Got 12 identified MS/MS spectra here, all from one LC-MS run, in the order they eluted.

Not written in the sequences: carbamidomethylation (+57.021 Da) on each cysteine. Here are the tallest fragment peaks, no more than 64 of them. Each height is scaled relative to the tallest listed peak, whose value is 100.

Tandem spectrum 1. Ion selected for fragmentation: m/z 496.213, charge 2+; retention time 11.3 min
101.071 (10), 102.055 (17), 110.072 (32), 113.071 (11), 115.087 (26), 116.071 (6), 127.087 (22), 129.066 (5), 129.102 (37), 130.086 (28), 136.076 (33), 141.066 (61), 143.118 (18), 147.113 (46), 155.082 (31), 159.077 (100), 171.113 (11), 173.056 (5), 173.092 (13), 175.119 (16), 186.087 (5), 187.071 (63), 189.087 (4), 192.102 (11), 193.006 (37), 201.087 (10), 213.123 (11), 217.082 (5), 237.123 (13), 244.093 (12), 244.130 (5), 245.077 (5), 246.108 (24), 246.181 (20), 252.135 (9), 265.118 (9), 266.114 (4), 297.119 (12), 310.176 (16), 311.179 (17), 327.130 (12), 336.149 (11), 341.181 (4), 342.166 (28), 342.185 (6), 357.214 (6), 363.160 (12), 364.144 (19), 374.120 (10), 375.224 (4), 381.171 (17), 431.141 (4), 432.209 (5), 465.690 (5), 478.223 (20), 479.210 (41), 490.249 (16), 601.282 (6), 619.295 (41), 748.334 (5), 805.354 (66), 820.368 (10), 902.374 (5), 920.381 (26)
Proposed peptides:
* ADGEEDEVK, 99%
Molecular formula: C39H62N10O20; Measured neutral mass: 990.411 Da
Fragment annotation: E immonium (102.055), y1-H2O (129.102), y1-NH3 (130.086), y1 (147.113), a2 (159.077), b2 (187.071), b3 (244.093), y2 (246.181), y3-H2O (357.214), internal EED (374.120), y3 (375.224), internal DGEE (431.141), y4 (490.249), y5-H2O (601.282), y5 (619.295), y6 (748.334), y7 (805.354), y8-H2O (902.374), y8 (920.381)

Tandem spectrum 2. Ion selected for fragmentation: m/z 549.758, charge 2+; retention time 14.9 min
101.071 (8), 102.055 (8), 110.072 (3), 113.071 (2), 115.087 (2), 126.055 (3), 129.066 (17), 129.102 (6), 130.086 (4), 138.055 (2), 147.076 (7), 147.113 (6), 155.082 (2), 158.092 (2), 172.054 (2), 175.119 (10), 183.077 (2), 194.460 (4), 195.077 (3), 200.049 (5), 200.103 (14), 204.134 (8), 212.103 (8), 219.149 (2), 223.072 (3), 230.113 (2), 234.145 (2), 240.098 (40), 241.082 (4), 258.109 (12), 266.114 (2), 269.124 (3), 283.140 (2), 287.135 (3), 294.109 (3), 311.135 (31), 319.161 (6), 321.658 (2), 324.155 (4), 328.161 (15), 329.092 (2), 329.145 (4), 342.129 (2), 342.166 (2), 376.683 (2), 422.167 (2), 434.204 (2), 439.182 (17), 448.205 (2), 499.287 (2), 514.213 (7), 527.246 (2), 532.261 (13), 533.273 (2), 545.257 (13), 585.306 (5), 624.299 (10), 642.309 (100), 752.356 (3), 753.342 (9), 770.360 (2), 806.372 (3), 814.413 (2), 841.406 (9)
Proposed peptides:
* EQAQPPEN(deam)GK, 99%
Molecular formula: C45H71N13O19; Measured neutral mass: 1097.501 Da
Fragment annotation: Q immonium (101.071), a1 (102.055), y1-H2O (129.102), y1-NH3 (130.086), y1 (147.113), internal QA (200.103), y2 (204.134), a2 (230.113), b2-H2O (240.098), b2-NH3 (241.082), b2 (258.109), b3-H2O (311.135), y3 (319.161), y6²⁺ (321.658), internal PPE (324.155), internal QAQ (328.161), b3 (329.145), internal PEN(deam) (342.129), y7-H2O²⁺ (376.683), internal PPEN(deam) (439.182), y4 (448.205), y5-H2O (527.246), y5 (545.257), y6-H2O (624.299), y6 (642.309), y7-H2O (752.356), y7-NH3 (753.342), y7 (770.360), y8 (841.406)

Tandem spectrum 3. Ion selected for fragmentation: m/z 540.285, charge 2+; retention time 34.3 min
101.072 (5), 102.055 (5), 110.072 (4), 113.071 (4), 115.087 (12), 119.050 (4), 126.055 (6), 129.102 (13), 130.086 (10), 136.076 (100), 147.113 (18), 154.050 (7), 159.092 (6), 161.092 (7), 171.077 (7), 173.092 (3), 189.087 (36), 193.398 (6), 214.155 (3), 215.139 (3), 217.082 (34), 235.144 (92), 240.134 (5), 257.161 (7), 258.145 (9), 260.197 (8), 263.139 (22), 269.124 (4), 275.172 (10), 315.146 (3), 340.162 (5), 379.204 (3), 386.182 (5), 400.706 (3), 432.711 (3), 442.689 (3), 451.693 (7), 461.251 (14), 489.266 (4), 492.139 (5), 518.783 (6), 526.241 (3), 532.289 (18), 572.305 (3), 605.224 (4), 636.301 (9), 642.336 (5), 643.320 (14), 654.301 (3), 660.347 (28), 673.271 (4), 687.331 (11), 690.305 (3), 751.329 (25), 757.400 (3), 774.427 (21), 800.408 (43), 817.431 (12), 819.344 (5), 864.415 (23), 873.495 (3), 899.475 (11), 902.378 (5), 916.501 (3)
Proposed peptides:
* YVR(cit)QAWQK, 99%
Molecular formula: C50H74N14O13; Measured neutral mass: 1078.555 Da
Fragment annotation: Q immonium (101.072), y1-H2O (129.102), y1-NH3 (130.086), Y immonium (136.076), y1 (147.113), W immonium (159.092), a2 (235.144), y2-H2O (257.161), y2-NH3 (258.145), b2 (263.139), y2 (275.172), internal WQ (315.146), internal QAW (386.182), y6-NH3²⁺ (400.706), y3 (461.251), y4 (532.289), y5-NH3 (643.320), y5 (660.347), y6-NH3 (800.408), y6 (817.431), y7-NH3 (899.475), y7 (916.501)

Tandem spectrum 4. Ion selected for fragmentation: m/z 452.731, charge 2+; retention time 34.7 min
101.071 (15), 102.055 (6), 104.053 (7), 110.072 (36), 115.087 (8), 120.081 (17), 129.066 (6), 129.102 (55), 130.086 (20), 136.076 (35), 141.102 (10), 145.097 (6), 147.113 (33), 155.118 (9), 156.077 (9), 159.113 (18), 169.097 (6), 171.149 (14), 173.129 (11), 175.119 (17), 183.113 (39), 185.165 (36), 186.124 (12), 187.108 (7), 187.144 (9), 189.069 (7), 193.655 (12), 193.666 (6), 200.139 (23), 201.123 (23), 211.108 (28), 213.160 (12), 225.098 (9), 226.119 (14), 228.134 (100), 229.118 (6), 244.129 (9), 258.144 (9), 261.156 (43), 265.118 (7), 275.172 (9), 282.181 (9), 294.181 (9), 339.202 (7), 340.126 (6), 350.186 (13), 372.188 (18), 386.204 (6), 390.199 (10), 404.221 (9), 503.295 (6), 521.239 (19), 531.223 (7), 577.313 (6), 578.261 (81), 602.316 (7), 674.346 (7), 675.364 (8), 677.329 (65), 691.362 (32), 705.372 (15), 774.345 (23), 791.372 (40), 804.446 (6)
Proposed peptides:
* LNVGMENK, 99%
Molecular formula: C37H65N11O13S; Measured neutral mass: 903.447 Da
Fragment annotation: E immonium (102.055), M immonium (104.053), y1-H2O (129.102), y1-NH3 (130.086), y1 (147.113), internal GM (189.069), a2 (200.139), b2-NH3 (211.108), b2 (228.134), y2-NH3 (244.129), y2 (261.156), y3-H2O (372.188), y3 (390.199), y4 (521.239), y5 (578.261), y6 (677.329), y7-NH3 (774.345), y7 (791.372)

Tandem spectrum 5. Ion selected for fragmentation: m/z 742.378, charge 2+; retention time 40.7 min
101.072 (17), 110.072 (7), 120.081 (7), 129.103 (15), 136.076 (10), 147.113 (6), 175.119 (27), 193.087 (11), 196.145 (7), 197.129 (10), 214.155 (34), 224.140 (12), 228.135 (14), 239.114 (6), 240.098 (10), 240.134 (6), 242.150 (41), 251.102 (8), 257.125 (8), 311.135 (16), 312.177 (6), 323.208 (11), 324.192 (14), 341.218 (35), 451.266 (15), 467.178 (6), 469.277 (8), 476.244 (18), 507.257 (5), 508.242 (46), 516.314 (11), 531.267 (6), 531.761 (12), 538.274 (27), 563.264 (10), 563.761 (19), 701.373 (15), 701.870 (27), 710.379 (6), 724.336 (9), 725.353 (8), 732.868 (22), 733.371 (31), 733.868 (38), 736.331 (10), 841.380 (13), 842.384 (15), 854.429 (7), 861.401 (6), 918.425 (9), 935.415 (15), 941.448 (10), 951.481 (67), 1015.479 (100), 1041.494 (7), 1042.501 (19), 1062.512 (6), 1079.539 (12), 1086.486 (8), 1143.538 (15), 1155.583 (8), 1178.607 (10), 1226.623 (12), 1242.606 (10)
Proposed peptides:
* QLVQPGPHAM(ox)YAR, 99%
Molecular formula: C65H102N20O18S; Measured neutral mass: 1482.741 Da
Fragment annotation: a1 (101.072), H immonium (110.072), Y immonium (136.076), y1 (175.119), a2 (214.155), b2-H2O (224.140), internal VQ (228.135), b2 (242.150), b3-H2O (323.208), b3-NH3 (324.192), b3 (341.218), b4-H2O (451.266), b4 (469.277), y9-CH4SO²⁺ (476.244), y9²⁺ (508.242), b10²⁺ (538.274), y10-NH3²⁺ (563.761), prec-CH4SO²⁺ (710.379), prec-H2O²⁺ (733.371), prec-NH3²⁺ (733.868), y8-CH4SO (854.429), y7 (861.401), y8 (918.425), y9-CH4SO (951.481), y9 (1015.479), y10-CH4SO (1079.539), y10 (1143.538), y11-CH4SO (1178.607), y11 (1242.606)

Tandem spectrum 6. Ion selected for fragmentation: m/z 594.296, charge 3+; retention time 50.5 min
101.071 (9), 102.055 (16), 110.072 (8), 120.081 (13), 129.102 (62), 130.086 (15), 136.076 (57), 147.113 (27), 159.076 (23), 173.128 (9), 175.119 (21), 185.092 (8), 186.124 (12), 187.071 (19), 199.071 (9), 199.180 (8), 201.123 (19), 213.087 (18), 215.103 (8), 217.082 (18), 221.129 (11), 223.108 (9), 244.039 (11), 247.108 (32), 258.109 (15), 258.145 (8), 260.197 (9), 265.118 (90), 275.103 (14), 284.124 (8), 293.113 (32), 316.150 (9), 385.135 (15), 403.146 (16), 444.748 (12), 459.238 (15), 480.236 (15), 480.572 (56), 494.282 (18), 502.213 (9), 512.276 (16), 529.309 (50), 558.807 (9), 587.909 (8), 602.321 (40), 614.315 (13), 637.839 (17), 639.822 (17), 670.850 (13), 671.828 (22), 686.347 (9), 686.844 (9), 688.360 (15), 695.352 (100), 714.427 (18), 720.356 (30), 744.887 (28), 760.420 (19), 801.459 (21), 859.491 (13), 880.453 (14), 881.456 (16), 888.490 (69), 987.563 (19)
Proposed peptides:
* EYVN(deam)ASEVSSGKPVSAR, 99%
Molecular formula: C75H121N21O29; Measured neutral mass: 1779.866 Da
Fragment annotation: a1 (102.055), Y immonium (136.076), internal AS (159.076), y1 (175.119), internal GK (186.124), internal N(deam)A (187.071), internal SE-H2O (199.071), internal VN(deam) (215.103), internal SE (217.082), internal VSA (258.145), a2 (265.118), b2-H2O (275.103), b2 (293.113), internal SEV (316.150), internal N(deam)ASE (403.146), y9²⁺ (444.748), y10²⁺ (494.282), y5 (529.309), y11²⁺ (558.807), y12²⁺ (602.321), y13²⁺ (637.839), y14-H2O²⁺ (686.347), y14-NH3²⁺ (686.844), y14²⁺ (695.352), y7 (714.427), y15²⁺ (744.887), y8 (801.459), y9 (888.490), y10 (987.563)

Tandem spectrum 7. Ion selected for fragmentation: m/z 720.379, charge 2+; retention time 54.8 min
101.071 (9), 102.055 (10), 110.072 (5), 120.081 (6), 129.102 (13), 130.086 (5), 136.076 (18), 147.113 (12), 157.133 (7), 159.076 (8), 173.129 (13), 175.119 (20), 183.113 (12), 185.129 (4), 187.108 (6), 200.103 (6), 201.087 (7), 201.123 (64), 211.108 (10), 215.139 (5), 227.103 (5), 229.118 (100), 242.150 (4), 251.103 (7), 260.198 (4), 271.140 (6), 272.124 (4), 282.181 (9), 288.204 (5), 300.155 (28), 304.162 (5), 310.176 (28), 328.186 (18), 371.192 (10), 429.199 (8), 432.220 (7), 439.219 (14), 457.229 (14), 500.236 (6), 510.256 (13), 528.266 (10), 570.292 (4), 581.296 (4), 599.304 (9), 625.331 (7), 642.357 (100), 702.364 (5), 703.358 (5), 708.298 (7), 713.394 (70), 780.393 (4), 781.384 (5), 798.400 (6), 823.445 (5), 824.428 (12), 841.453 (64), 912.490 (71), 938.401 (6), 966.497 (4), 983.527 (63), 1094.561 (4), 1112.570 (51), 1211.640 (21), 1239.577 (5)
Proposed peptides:
* Q(deam)VVEAAQAPIQER, 99%
Molecular formula: C61H102N18O22; Measured neutral mass: 1438.743 Da
Fragment annotation: Q immonium (101.071), a1 (102.055), y1 (175.119), internal AQ (200.103), internal EA (201.087), a2 (201.123), b2-H2O (211.108), b2 (229.118), internal IQ (242.150), internal AAQ (271.140), internal EAA (272.124), internal API (282.181), internal VEA (300.155), y2 (304.162), b3-H2O (310.176), b3 (328.186), internal IQE (371.192), y3 (432.220), b4-H2O (439.219), b4 (457.229), b5-H2O (510.256), b5 (528.266), b6-H2O (581.296), b6 (599.304), y5-NH3 (625.331), y5 (642.357), y6 (713.394), b8-H2O (780.393), b8 (798.400), y7-H2O (823.445), y7-NH3 (824.428), y7 (841.453), y8 (912.490), y9-NH3 (966.497), y9 (983.527), y10-H2O (1094.561), y10 (1112.570), y11 (1211.640)

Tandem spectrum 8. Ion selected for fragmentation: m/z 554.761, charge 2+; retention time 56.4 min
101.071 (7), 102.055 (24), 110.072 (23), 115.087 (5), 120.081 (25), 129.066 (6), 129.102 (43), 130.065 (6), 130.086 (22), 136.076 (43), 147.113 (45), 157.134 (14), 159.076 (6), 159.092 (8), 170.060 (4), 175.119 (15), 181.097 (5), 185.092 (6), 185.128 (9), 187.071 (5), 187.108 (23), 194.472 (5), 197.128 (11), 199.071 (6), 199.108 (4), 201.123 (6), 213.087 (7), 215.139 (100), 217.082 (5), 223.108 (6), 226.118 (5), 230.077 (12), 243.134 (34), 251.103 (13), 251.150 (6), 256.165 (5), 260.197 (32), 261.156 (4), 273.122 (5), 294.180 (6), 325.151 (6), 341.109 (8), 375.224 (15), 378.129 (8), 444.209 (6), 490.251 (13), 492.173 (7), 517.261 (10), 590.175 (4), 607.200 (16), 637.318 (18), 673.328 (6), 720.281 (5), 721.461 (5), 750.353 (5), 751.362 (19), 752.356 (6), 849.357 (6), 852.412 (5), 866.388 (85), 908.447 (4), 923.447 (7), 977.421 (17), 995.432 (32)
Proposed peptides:
* LEN(deam)NFDDIK, 90%
* LENN(deam)FDDIK, 10%
The site of the modification is ambiguous.
Molecular formula: C48H73N11O19; Measured neutral mass: 1107.507 Da
Fragment annotation, taking the likeliest candidate: E immonium (102.055), F immonium (120.081), y1-H2O (129.102), y1-NH3 (130.086), y1 (147.113), a2 (215.139), internal N(deam)N (230.077), b2 (243.134), y2 (260.197), y3 (375.224), internal FDD (378.129), y4 (490.251), internal N(deam)NFD (492.173), y5 (637.318), y6 (751.362), y7-NH3 (849.357), y7 (866.388), y8-H2O (977.421), y8 (995.432)

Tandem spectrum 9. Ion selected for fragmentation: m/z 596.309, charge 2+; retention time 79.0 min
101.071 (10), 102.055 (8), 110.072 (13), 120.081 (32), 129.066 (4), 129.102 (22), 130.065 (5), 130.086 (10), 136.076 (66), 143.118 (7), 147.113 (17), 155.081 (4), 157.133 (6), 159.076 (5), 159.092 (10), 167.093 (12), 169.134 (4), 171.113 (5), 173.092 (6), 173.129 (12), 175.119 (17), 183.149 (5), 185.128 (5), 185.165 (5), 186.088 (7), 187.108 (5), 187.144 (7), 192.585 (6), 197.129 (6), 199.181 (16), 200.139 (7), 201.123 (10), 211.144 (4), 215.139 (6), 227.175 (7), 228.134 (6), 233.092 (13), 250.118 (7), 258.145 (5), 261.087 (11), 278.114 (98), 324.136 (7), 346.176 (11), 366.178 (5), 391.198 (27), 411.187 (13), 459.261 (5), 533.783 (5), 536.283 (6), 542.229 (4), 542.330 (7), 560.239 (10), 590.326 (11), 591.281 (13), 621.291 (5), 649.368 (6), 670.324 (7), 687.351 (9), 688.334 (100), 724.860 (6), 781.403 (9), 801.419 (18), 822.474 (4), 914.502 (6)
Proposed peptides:
* YNILPPTN(deam)MK, 99%
Molecular formula: C54H86N12O16S; Measured neutral mass: 1190.603 Da
Fragment annotation: y1-H2O (129.102), y1-NH3 (130.086), Y immonium (136.076), y1 (147.113), internal LP-CO (183.149), internal IL-CO (199.181), internal NI-CO (200.139), internal LP (211.144), internal IL (227.175), internal NI (228.134), a2 (250.118), b2-NH3 (261.087), b2 (278.114), b3 (391.198), internal PPTN(deam) (411.187), internal PPTN(deam)M (542.229), y5 (591.281), y6-H2O (670.324), y6 (688.334), y7 (801.419), y8 (914.502)

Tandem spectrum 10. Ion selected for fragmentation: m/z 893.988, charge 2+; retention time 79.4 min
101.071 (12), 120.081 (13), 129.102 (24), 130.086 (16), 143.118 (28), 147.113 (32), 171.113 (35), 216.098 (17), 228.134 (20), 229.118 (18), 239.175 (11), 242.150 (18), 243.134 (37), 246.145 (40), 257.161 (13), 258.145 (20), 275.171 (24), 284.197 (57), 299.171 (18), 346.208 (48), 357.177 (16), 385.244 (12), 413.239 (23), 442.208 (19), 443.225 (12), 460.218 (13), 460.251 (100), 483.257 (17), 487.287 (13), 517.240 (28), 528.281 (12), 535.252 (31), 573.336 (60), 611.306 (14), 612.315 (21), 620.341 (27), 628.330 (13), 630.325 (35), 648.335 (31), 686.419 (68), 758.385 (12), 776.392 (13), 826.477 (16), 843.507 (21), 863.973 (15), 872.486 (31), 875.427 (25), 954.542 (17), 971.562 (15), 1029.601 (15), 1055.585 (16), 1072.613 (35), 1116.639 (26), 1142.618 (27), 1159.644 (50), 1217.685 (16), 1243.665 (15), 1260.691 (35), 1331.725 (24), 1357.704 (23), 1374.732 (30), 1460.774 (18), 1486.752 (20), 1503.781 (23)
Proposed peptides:
* GLIENTSTQR(cit)LLNAQK, 99%
Molecular formula: C75H131N23O27; Measured neutral mass: 1785.961 Da
Fragment annotation: Q immonium (101.071), y1-H2O (129.102), y1-NH3 (130.086), a2 (143.118), y1 (147.113), b2 (171.113), internal NT (216.098), internal LN (228.134), internal IE (243.134), y2-H2O (257.161), y2-NH3 (258.145), y2 (275.171), b3 (284.197), internal LNA (299.171), y3 (346.208), internal IEN (357.177), a4 (385.244), b4 (413.239), y4-NH3 (443.225), y4 (460.251), y5 (573.336), b6-NH3 (611.306), b6 (628.330), y6 (686.419), y7-NH3 (826.477), y7 (843.507), y8-NH3 (954.542), y8 (971.562), y9-NH3 (1055.585), y9 (1072.613), y10-NH3 (1142.618), y10 (1159.644), y11-NH3 (1243.665), y11 (1260.691), y12-NH3 (1357.704), y12 (1374.732), y13-NH3 (1486.752), y13 (1503.781)

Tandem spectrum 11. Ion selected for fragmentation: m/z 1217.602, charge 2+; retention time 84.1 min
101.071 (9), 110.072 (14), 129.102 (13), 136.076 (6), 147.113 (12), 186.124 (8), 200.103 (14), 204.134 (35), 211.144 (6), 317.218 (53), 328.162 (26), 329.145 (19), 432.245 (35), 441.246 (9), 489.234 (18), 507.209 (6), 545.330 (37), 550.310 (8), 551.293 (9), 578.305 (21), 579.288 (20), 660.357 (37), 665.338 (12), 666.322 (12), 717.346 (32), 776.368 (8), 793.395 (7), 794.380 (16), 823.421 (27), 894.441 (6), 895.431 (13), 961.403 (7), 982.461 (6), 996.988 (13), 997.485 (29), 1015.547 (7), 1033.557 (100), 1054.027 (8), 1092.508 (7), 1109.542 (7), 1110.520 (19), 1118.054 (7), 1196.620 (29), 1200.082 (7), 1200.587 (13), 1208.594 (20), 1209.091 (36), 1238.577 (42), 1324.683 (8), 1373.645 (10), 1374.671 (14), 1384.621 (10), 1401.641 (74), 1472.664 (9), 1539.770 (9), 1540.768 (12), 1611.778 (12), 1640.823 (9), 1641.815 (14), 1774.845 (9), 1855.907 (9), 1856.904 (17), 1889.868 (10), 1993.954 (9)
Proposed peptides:
* AQQIHSQ(deam)TSQQYPLYDLDLGK, 98%
Molecular formula: C107H164N28O37; Measured neutral mass: 2433.189 Da
Fragment annotation: Q immonium (101.071), H immonium (110.072), y1-H2O (129.102), Y immonium (136.076), y1 (147.113), y2-H2O (186.124), b2 (200.103), y2 (204.134), internal PL (211.144), y3 (317.218), b3 (328.162), y4 (432.245), b4 (441.246), internal PLYD (489.234), internal YDLD (507.209), y5 (545.330), a5 (550.310), b5 (578.305), y6 (660.357), b6 (665.338), internal PLYDLD (717.346), b7-H2O (776.368), b7 (794.380), y7 (823.421), b8 (895.431), b9 (982.461), y17²⁺ (997.485), y9-H2O (1015.547), y9 (1033.557), y18²⁺ (1054.027), b10-H2O (1092.508), y19-NH3²⁺ (1109.542), b10 (1110.520), y19²⁺ (1118.054), y10 (1196.620), prec-H2O²⁺ (1208.594), prec-NH3²⁺ (1209.091), b11 (1238.577), y11 (1324.683), a12 (1373.645), b12-NH3 (1384.621), b12 (1401.641), y13 (1539.770), y13 13C (1540.768), b14 (1611.778), y14 (1640.823), y14 13C (1641.815), b15 (1774.845), y16 (1856.904), b16 (1889.868), y17 (1993.954)

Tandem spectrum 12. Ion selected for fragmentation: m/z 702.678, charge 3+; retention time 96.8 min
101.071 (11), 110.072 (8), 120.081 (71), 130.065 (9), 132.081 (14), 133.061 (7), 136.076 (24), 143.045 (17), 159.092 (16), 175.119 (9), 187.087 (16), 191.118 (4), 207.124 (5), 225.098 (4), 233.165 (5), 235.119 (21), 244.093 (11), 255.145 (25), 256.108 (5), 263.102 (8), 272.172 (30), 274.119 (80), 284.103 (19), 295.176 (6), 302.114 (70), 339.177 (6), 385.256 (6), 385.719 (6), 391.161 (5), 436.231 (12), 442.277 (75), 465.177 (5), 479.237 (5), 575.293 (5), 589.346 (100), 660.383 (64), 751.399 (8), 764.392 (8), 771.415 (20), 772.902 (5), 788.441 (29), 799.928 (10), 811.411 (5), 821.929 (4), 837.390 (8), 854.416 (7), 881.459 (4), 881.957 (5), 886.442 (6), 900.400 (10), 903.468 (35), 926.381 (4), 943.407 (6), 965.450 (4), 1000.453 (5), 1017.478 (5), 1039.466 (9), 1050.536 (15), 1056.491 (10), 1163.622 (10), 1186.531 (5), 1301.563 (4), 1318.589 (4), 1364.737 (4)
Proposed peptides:
* DWYPHSR(cit)LFDQAFGLPR, 99%
Molecular formula: C99H136N26O26; Measured neutral mass: 2105.012 Da
Fragment annotation: Q immonium (101.071), H immonium (110.072), F immonium (120.081), Y immonium (136.076), W immonium (159.092), y1 (175.119), internal PH-CO (207.124), internal HS (225.098), internal PH (235.119), internal DQ (244.093), y2-NH3 (255.145), internal FD (263.102), y2 (272.172), a2 (274.119), b2-H2O (284.103), y5²⁺ (295.176), b2 (302.114), y3 (385.256), internal FDQ (391.161), y4 (442.277), b3 (465.177), internal PHSR(cit) (479.237), y5 (589.346), y6 (660.383), y13-NH3²⁺ (764.392), y7-NH3 (771.415), y13²⁺ (772.902), y7 (788.441), y8-NH3 (886.442), y8 (903.468), b7-NH3 (926.381), b7 (943.407), b8-NH3 (1039.466), y9 (1050.536), b8 (1056.491), y10 (1163.622), b9-NH3 (1186.531), b10-NH3 (1301.563), b10 (1318.589)

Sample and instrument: Species of origin: Homo sapiens. Enzyme used for proteolysis: trypsin. Fragmentation used: HCD.